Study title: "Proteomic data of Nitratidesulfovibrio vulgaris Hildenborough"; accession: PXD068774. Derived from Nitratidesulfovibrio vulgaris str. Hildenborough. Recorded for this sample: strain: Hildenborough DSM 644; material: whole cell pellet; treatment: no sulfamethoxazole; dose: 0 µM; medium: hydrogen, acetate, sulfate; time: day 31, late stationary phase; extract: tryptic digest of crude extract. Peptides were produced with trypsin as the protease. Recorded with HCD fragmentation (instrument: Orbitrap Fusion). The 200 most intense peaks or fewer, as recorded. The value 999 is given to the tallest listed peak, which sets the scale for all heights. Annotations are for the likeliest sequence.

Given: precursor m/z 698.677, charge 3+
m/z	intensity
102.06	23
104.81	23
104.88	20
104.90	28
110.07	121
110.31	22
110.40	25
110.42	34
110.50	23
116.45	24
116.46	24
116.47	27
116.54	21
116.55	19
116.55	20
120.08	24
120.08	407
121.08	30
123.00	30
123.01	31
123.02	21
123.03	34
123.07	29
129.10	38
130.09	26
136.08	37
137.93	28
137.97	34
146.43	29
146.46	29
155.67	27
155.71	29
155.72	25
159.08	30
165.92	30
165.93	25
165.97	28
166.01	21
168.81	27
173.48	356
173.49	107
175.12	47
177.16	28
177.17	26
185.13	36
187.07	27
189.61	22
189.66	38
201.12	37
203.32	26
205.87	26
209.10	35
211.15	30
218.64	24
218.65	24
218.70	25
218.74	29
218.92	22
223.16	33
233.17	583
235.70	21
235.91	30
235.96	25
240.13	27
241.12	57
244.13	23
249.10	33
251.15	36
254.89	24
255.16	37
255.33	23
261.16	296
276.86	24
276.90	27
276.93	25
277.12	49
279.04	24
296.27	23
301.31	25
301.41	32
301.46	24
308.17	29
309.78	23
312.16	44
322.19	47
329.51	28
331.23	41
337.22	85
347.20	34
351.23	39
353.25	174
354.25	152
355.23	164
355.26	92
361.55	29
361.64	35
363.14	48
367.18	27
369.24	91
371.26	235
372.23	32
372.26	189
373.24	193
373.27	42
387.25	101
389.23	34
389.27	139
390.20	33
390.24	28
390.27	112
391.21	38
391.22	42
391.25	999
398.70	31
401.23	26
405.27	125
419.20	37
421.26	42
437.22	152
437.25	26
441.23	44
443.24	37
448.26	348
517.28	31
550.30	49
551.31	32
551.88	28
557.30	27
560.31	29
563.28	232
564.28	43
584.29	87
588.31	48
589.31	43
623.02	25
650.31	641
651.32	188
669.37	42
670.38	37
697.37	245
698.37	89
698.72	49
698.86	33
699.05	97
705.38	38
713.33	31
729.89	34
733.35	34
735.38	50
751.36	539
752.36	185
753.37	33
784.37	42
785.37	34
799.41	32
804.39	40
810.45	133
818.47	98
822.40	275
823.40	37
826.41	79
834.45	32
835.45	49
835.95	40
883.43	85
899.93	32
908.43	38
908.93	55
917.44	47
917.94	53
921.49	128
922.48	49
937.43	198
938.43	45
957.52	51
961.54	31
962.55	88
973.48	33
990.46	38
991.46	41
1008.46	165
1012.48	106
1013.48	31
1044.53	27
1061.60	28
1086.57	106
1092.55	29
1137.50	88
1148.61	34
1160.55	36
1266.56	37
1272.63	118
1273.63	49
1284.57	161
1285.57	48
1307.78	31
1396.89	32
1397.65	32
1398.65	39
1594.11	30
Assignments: 175.12 y1, 347.20 y3, 448.26 y4, 563.28 y5, 650.31 y6, 751.36 y7, 822.40 y8, 937.43 y9, 1008.46 y10, 1137.50 y11, 1284.57 y12, 1397.65 y13, 917.44 y17^2+, 261.16 b2, 390.20 b3, 560.31 b5, 810.45 b7, 957.52 b8, 1086.57 b9, 1272.63 b11, 733.35 y7-H2O, 367.18 y7-H2O^2+, 804.39 y8-H2O, 990.46 y10-H2O, 1266.56 y12-H2O, 908.43 y17-H2O^2+, 908.93 y17-NH3^2+, 233.17 a2, 159.08 int AD-CO, 187.07 int AD, 209.10 int AH, 223.16 int HI-CO, 251.15 int HI, 277.12 int FE, 308.17 int VAH, 322.19 int AHI, 421.26 int VAHI, 437.22 int EVAH, 102.06 immonium E, 110.07 immonium H, 120.08 immonium F, 121.08 immonium F 13C, 564.28 y5 13C, 651.32 y6 13C, 752.36 y7 13C, 753.37 y7 13C2, 823.40 y8 13C, 917.94 y17^2+ 13C, 938.43 y9 13C, 991.46 y10-H2O 13C, 1273.63 b11 13C, 1285.57 y12 13C, 1398.65 y13 13C
Interpretation: LFEVAHIFEADATSDTTAR
Estimated probability: 0.99
PTMs: none; Formula: C92H140N24O32; Monoisotopic mass: 2093.0065 Da; Cleavages seen: 15 of 18; Protein's organism: Nitratidesulfovibrio vulgaris